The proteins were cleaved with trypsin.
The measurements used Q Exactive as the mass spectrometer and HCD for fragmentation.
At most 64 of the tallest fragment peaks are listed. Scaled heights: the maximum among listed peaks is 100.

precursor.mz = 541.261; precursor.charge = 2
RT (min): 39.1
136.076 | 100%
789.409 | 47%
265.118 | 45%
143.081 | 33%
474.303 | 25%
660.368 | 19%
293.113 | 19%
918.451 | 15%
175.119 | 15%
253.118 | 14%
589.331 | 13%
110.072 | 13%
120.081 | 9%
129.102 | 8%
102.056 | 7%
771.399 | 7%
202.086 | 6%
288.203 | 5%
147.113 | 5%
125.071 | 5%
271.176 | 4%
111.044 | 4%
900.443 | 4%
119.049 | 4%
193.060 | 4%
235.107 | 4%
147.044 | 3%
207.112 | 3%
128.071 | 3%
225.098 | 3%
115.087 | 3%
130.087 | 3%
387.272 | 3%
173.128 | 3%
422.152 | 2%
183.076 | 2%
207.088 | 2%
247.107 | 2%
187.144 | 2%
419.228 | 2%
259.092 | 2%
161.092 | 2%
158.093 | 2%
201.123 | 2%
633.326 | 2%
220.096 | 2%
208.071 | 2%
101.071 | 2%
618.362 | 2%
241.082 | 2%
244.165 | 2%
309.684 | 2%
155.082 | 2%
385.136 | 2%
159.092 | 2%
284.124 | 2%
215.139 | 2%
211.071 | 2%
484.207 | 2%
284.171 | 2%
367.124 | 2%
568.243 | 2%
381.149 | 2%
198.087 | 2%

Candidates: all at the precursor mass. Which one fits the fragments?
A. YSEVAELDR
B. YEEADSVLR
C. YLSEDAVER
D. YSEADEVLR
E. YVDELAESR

B.

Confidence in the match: very high
Labelled peaks: 102.056 = imm(E), 136.076 = imm(Y), 158.093 = y1-NH3, 175.119 = y1, 241.082 = int EE-H2O, 259.092 = int EE, 265.118 = a2, 271.176 = y2-NH3, 288.203 = y2, 293.113 = b2, 387.272 = y3, 422.152 = b3, 474.303 = y4, 589.331 = y5, 660.368 = y6, 771.399 = y7-H2O, 789.409 = y7, 900.443 = y8-H2O, 918.451 = y8